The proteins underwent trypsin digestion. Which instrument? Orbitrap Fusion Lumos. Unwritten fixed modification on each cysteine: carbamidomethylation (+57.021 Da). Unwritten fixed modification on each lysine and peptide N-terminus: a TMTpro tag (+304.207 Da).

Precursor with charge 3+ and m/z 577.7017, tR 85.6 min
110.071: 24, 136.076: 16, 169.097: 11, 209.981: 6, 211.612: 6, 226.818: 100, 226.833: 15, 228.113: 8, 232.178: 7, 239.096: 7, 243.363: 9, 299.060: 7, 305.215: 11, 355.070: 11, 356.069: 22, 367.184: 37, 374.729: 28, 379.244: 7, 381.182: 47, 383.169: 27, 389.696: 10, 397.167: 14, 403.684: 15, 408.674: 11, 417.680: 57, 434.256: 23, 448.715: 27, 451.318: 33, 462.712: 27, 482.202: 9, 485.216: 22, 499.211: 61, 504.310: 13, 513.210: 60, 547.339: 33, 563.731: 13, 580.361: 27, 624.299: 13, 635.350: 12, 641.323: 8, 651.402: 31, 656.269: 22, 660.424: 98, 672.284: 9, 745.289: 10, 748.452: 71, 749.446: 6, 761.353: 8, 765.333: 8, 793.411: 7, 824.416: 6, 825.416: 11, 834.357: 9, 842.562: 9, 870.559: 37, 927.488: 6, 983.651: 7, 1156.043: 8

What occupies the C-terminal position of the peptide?
The residue is lysine (K).

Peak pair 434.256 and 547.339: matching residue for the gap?
gap=113.083; residue=leucine or isoleucine (L/I); residue mass=113.084

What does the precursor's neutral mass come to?
Neutral mass = 3 × (m/z − 1.00728) = 1730.083 Da.

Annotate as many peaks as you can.
y1 = 451.318, y2 = 580.361, y3 = 651.402, y4 = 748.452, y4++ = 374.729, b1 = 434.256, b2 = 547.339, b3 = 660.424, b5 = 870.559, b6 = 983.651, a5 = 842.562, whole tag = 305.215

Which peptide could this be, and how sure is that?
ELLPLIPAEK
How sure: almost certain

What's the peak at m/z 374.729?
Ion y4++ is the peak at m/z 374.729: the last 4 residues (PAEK), charge 2+.

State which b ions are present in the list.
b1, b2, b3, b5 and b6.

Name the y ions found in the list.
y1, y2, y3 and y4.

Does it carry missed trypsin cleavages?
None were missed.